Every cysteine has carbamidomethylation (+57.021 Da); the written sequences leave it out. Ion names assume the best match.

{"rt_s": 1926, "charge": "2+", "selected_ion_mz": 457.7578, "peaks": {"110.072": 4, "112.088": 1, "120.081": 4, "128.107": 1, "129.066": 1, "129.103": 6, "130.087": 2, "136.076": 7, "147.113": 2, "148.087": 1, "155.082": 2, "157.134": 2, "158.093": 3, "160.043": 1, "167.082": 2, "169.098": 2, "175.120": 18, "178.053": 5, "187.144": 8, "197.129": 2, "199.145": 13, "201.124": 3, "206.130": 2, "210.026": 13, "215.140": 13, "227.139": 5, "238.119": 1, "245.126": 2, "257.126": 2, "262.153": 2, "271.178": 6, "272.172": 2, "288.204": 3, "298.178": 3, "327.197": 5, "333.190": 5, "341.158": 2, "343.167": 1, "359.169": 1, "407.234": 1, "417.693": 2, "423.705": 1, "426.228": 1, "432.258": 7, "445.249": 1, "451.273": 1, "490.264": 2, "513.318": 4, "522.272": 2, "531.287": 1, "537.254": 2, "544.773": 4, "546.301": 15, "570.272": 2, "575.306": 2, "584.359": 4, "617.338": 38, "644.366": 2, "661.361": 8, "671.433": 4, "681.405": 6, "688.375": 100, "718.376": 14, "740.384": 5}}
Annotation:
mz,ion
175.12,y1
262.15,y2
333.19,y3
432.26,y4
546.30,y5
617.34,y6
688.38,y7
227.14,b2
298.18,b3
158.09,y1-NH3
245.13,y2-NH3
199.15,a2
257.13,internal AAN
112.09,R-NH3 immonium
ID: [+42.0106]-ALAANVASR
Estimated confidence: probable
Other possibilities: none
Precursor mass error: +3.2 ppm
Share of listed intensity explained: 55%
Bonds covered: 7 of 8
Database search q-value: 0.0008
Taxon: Chlamydomonas reinhardtii

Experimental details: The sample material stems from Chlamydomonas reinhardtii. Experimental condition: material: isolated lipid droplets; treatment: nitrogen starvation; genotype: abhd1-1 knockout. The protease here was trypsin. Mass spectrometer used: Q Exactive HF.